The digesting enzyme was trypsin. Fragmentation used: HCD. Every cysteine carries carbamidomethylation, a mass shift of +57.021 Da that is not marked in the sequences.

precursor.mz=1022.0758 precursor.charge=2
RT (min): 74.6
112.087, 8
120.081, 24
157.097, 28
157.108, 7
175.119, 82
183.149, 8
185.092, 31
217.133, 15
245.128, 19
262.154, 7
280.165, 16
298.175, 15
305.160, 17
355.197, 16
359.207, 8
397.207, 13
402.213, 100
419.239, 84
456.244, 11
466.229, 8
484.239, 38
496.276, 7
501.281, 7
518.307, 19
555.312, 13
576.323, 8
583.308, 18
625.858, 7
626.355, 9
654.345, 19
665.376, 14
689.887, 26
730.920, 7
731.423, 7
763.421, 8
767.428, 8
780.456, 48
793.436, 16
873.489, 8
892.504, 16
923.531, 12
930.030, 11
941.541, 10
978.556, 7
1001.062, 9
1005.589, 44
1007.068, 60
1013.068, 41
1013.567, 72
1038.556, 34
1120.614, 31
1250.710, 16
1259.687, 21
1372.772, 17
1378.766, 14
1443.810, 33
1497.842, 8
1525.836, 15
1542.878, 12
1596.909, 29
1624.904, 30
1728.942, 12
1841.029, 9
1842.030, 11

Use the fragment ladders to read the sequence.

The precursor, m/z 1022.0758 with charge state 2+, has neutral mass 2042.137 Da.

The y ions, taken from the C-terminus, build up from water plus a proton (19.018):
y1 175.119: +156.101 = R
y3 419.239: +244.120 = tentatively F + P, or L/I + M, order unknown
y4 518.307: +99.068 = V
y5 665.376: +147.069 = F
y6 793.436: +128.060 = Q
y7 892.504: +99.068 = V
y8 1005.589: +113.085 = L/I
y9 1120.614: +115.025 = D
What is left from the last y ion to MH+: 922.53 = a gap, not read here

The b-ion series, read from the N-terminus, with a start of 1.007 (one proton):
b2 185.092: +184.085 = tentatively P + S, order unknown
b3 298.175: +113.083 = L/I
b4 355.197: +57.022 = G
b5 484.239: +129.042 = E
b6 583.308: +99.069 = V
b7 654.345: +71.037 = A
b8 767.428: +113.083 = L/I
b9 923.531: +156.103 = R
b10 1038.556: +115.025 = D
b12 1250.710: +212.154 = tentatively L/I + V, order unknown
b13 1378.766: +128.056 = Q
b14 1525.836: +147.070 = F
b15 1624.904: +99.068 = V
Step from the final b ion to the whole peptide (MH+ - H2O): 400.23 = a gap, not read here

Combined: <gap 184.085>LGEVALRDLVQFV<gap 244.120>R. These steps give only the mass of each gap. L stands for leucine or isoleucine, which have the same mass.

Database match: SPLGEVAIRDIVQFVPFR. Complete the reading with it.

SP accounts for the 184.085 gap (calc. 184.085).
PF accounts for the 244.120 gap (calc. 244.121).
The whole peptide comes to 2042.131 Da, against 2042.137 measured.

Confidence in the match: confident, 99%
Peak identities:
mz,ion
175.119,y1
419.239,y3
518.307,y4
665.376,y5
793.436,y6
892.504,y7
1005.589,y8
1120.614,y9
730.920,y12++
780.456,y13++
873.489,y15++
930.030,y16++
978.556,y17++
185.092,b2
298.175,b3
355.197,b4
484.239,b5
583.308,b6
654.345,b7
767.428,b8
923.531,b9
1038.556,b10
576.323,b11++
1250.710,b12
625.858,b12++
1378.766,b13
689.887,b13++
1525.836,b14
763.421,b14++
1624.904,b15
157.108,y1-H2O
305.160,y2-NH3
402.213,y3-NH3
501.281,y4-NH3
1259.687,y10-NH3
1372.772,y11-NH3
1443.810,y12-NH3
1542.878,y13-NH3
1728.942,y15-NH3
1841.029,y16-H2O
1842.030,y16-NH3
280.165,b3-H2O
466.229,b5-H2O
157.097,a2
456.244,a5
555.312,a6
1497.842,a14
1596.909,a15
1013.068,prec-H2O++
1013.567,prec-NH3++
217.133,PF-CO internal
245.128,PF internal
397.207,PLGE internal
496.276,PLGEV internal
112.087,Imm-R-NH3
120.081,Imm-F
626.355,b12++ M+1
731.423,y12++ M+1